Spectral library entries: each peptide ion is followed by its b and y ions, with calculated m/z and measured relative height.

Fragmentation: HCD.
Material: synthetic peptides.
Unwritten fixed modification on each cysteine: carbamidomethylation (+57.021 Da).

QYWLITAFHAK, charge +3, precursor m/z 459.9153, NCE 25
> 147.113 / 3.0 (y1)
> 218.150 / 4.0 (y2)
> 251.642 / 2.0 (y4 2+)
> 287.161 / 5.0 (y5 2+)
> 292.129 / 5.0 (b2)
> 337.685 / 33.0 (y6 2+)
> 355.209 / 8.0 (y3)
> 394.227 / 23.0 (y7 2+)
> 450.769 / 13.0 (y8 2+)
> 478.208 / 13.0 (b3)
> 502.277 / 23.0 (y4)
> 543.808 / 14.0 (y9 2+)
> 591.293 / 24.0 (b4)
> 616.317 / 1.0 (b10 2+)
> 625.340 / 1.0 (y10 2+)
> 674.362 / 100.0 (y6)
> 704.377 / 4.0 (b5)
> 787.446 / 20.0 (y7)
> 900.530 / 5.0 (y8)

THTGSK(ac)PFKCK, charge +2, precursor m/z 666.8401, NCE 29
> 147.113 / 19.0 (y1)
> 239.114 / 100.0 (b2)
> 307.143 / 28.0 (y2)
> 340.162 / 20.0 (b3)
> 435.238 / 6.0 (y3)
> 593.787 / 11.0 (b10 2+)
> 616.316 / 29.0 (y10 2+)
> 654.321 / 17.0 (b6)
> 679.360 / 33.0 (y5)
> 849.465 / 4.0 (y6)
> 993.519 / 37.0 (y8)
> 1094.566 / 82.0 (y9)

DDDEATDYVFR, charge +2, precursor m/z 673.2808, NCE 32
> 175.119 / 36.0 (y1)
> 231.061 / 40.0 (b2)
> 322.187 / 26.0 (y2)
> 346.088 / 47.0 (b3)
> 421.256 / 18.0 (y3)
> 475.131 / 9.0 (b4)
> 584.319 / 52.0 (y4)
> 699.346 / 33.0 (y5)
> 800.394 / 89.0 (y6)
> 871.431 / 100.0 (y7)
> 1000.473 / 22.0 (y8)
> 1115.500 / 21.0 (y9)

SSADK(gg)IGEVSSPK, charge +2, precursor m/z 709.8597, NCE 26
> 147.113 / 4.0 (y1)
> 175.071 / 4.0 (b2)
> 244.166 / 26.0 (y2)
> 331.198 / 11.0 (y3)
> 361.135 / 11.0 (b4)
> 418.230 / 17.0 (y4)
> 517.298 / 16.0 (y5)
> 529.796 / 12.0 (y9 2+)
> 587.309 / 21.0 (y10 2+)
> 603.273 / 28.0 (b5)
> 622.828 / 37.0 (y11 2+)
> 646.341 / 6.0 (y6)
> 666.344 / 8.0 (y12 2+)
> 703.362 / 100.0 (y7)
> 716.357 / 40.0 (b6)
> 816.446 / 53.0 (y8)
> 902.421 / 7.0 (b8)
> 1001.490 / 9.0 (b9)
> 1058.584 / 17.0 (y9)
> 1088.522 / 12.0 (b10)
> 1173.611 / 17.0 (y10)
> 1175.554 / 13.0 (b11)

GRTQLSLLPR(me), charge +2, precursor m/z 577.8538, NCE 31
> 189.135 / 33.0 (y1)
> 214.130 / 20.0 (b2)
> 286.187 / 30.0 (y2)
> 315.178 / 9.0 (b3)
> 378.722 / 2.0 (b7 2+)
> 399.271 / 15.0 (y3)
> 420.769 / 2.0 (y7 2+)
> 435.264 / 2.0 (b8 2+)
> 443.236 / 3.0 (b4)
> 471.293 / 2.0 (y8 2+)
> 512.355 / 14.0 (y4)
> 549.343 / 3.0 (y9 2+)
> 599.388 / 60.0 (y5)
> 643.352 / 10.0 (b6)
> 712.472 / 37.0 (y6)
> 756.436 / 37.0 (b7)
> 840.530 / 20.0 (y7)
> 869.520 / 100.0 (b8)
> 941.578 / 49.0 (y8)
> 966.573 / 22.0 (b9)